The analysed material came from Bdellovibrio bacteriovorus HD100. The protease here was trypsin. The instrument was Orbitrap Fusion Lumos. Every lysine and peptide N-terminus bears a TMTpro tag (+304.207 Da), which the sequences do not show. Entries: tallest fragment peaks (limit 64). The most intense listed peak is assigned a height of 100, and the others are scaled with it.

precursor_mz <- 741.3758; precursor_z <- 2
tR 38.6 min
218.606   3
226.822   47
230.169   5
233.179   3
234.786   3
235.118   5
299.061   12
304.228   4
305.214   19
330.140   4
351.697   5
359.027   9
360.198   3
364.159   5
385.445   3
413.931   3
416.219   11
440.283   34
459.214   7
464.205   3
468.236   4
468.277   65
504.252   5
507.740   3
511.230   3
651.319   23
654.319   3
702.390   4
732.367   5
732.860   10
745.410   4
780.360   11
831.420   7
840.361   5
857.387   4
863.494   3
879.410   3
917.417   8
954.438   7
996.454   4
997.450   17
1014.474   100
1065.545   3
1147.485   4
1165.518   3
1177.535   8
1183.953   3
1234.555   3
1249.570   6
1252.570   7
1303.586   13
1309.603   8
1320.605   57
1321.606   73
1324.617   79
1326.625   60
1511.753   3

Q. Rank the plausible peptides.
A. YPHEFSGGQR (prob. 0.99)

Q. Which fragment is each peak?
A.
- y3, 360.20
- y5, 504.25
- y6, 651.32
- y7, 780.36
- y8, 917.42
- y8^2+, 459.21
- y9, 1014.47
- y9^2+, 507.74
- b1, 468.28
- b3, 702.39
- b9^2+, 654.32
- y9-H2O, 996.45
- y9-NH3, 997.45
- a1, 440.28
- p-H2O^2+, 732.37
- p-NH3^2+, 732.86
- SGGQ internal, 330.14
- PHE internal, 364.16
- PHEF internal, 511.23
- tag ion, 305.21

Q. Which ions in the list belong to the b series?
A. b1, b3 and b9.

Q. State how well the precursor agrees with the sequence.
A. The calculated m/z is 741.3765, so the error is -0.9 ppm.